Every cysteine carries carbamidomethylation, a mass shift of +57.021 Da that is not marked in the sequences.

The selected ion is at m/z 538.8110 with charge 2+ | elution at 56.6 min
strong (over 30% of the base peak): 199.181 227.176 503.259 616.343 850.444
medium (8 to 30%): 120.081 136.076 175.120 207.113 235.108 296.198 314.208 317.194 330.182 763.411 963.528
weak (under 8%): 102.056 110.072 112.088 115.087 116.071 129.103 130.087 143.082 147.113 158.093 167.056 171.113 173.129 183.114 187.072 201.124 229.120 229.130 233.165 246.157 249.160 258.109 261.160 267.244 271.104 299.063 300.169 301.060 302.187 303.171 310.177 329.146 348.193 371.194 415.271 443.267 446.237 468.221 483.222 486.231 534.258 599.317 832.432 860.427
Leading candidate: LLSFLGEAAR
Estimated confidence: almost certain, 99%
Matched intensity: 91%; Bond coverage: 9 of 9; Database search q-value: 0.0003; Neutral mass: 1075.607 Da
Fragment matches:
102.056 imm. E
112.088 imm. R-NH3
115.087 int(AA-CO)
120.081 imm. F
143.082 int(AA)
158.093 y1-NH3
171.113 int(LG)
173.129 int(LS-CO)
175.120 y1
183.114 int(LS-H2O)
187.072 int(GE)
199.181 a2
201.124 int(LS)
207.113 int(SF-CO)
227.176 b2
229.130 y2-NH3
233.165 int(FL-CO)
235.108 int(SF)
246.157 y2
258.109 int(GEA)
261.160 int(FL)
296.198 b3-H2O
300.169 y3-NH3
314.208 b3
317.194 y3
329.146 int(GEAA)
330.182 int(LSF-H2O)
348.193 int(LSF)
371.194 int(LGEA)
443.267 b4-H2O
446.237 y4
486.231 y5-NH3
503.259 y5
599.317 y6-NH3
616.343 y6
763.411 y7
832.432 y8-H2O
850.444 y8
963.528 y9

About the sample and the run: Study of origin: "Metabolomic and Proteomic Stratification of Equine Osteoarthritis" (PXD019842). Sample origin: Equus caballus. Synovial fluid treated with hyaluronidase and filtered; native or ProteoMiner-depleted; trypsin (plus Lys-C for depleted) digestion; nanoLC Q Exactive, 60, 90 or 120 min gradients. Conditions of this sample: material: synovial fluid; extract: ProteoMiner depleted. Proteolytic enzyme: trypsin. Measurements were performed with Q Exactive as the instrument.